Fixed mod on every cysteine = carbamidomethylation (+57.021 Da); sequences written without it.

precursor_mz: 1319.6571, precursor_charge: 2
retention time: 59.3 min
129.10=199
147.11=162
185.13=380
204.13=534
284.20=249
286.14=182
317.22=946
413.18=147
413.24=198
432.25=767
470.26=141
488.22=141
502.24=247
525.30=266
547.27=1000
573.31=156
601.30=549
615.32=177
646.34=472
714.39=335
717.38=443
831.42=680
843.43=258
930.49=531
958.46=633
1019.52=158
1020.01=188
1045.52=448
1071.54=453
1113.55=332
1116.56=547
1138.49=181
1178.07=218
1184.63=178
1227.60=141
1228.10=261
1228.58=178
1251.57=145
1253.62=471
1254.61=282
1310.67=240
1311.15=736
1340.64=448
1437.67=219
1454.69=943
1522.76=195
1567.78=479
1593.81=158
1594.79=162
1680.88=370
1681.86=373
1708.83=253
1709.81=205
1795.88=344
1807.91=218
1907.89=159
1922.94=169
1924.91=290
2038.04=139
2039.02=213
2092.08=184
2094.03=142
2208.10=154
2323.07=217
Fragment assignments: y1 +K at 147.11; y2 +G at 204.13; y3 +L at 317.22; y4 +D at 432.25; y5 +D at 547.27; y6 +V at 646.34; y7 +A at 717.38; y8 +N at 831.42; y9 +V at 930.49; y10 +D at 1045.52; y11 +A at 1116.56; y12 +H at 1253.62; y13 +S at 1340.64; y14 +N at 1454.69; y15 +I at 1567.78; y16 +L at 1680.88; y17 +D at 1795.88; y19++ +LE at 1019.52; y21++ +GM at 1113.55; y22++ +E at 1178.07; y23++ +V at 1227.60; b2 +LA at 185.13; b3 +V at 284.20; b4 +E at 413.24; b5 +G at 470.26; b6 +M at 601.30; b7 +L at 714.39; b8 +E at 843.43; b9 +D at 958.46; b10 +L at 1071.54; b11 +I at 1184.63; b14 +NSH at 1522.76; b15 +A at 1593.81; b16 +D at 1708.83; b17 +V at 1807.91; y1-H2O at 129.10; y14-NH3 at 1437.67; y18-NH3 at 1907.89; y24-NH3++ at 1254.61; a6 at 573.31; precursor-NH3++ at 1311.15; internal VEG at 286.14; y23++ isotope at 1228.10
Likeliest peptide: LAVEGMLEDLINSHADVNAVDDLGK
Confidence in the match: secure, 99%
PTMs: none; Elemental formula: C112H184N30O41S; Monoisotopic mass: 2637.2956 Da; Precursor mass error: +1.5 ppm; Intensity explained: 80%; Bonds covered: 23 of 24; Organism: Homo sapiens; Neutral mass: 2637.300 Da

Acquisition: Sample organism: Homo sapiens. Protein cleavage by trypsin. Fragmentation technique: HCD.